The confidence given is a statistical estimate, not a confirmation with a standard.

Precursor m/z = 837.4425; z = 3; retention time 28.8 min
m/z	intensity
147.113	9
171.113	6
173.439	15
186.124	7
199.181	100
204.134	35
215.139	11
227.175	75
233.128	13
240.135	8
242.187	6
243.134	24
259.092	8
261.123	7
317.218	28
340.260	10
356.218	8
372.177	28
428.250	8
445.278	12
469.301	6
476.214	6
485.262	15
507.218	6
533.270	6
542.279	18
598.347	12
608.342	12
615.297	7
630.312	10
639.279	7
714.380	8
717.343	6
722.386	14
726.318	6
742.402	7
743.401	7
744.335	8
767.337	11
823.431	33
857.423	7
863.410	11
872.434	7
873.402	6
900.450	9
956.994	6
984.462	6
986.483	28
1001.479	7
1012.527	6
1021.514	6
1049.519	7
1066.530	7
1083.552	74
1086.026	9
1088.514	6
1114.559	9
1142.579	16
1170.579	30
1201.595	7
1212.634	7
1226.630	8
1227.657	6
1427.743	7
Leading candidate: LLLEELKEDEKSPYTNYQIGK
Probability: 0.99
Competing matches: nothing close
Theoretical neutral mass: 2509.2952 Da; Intensity explained: 82%; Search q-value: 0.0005; Protein: Glycosyltransferase (CD630_02400, Q18CX6); Position in protein: 186-206; Taxon: Clostridioides difficile; Observed mass: 2509.306 Da; Order not shown by the fragments: K7-E10
Peak assignments:
147.113 y_1
171.113 internal IG
186.124 y_2-H2O
199.181 a_2
204.134 y_2
215.139 internal LE-CO
227.175 b_2
233.128 internal PY-CO
242.187 internal LK
243.134 internal LE
259.092 internal EE
261.123 internal PY
317.218 y_3
340.260 b_3
356.218 internal LLE
372.177 internal LEE
428.250 y_4-NH3
445.278 y_4
469.301 b_4
476.214 internal PYTN
485.262 internal LLEE
507.218 internal TNYQ
533.270 y_9-H2O(2+)
542.279 y_9(2+)
598.347 b_5
608.342 y_5
639.279 internal PYTNY
714.380 b_12(2+)
722.386 y_6
767.337 internal PYTNYQ
823.431 y_7
900.450 y_15(2+)
956.994 y_16(2+)
986.483 y_8
1021.514 y_17(2+)
1066.530 y_9-NH3
1083.552 y_9
1086.026 y_18(2+)
1142.579 y_19(2+)
1170.579 y_10
1212.634 b_10
1427.743 b_12

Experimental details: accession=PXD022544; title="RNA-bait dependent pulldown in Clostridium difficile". Sample organism: Clostridioides difficile 630. Sample details: strain: 630; material: cell lysate; extract: RNA-bait pull-down eluate (streptavidin beads). Protein cleavage by trypsin. Instrument: Orbitrap Fusion, HCD.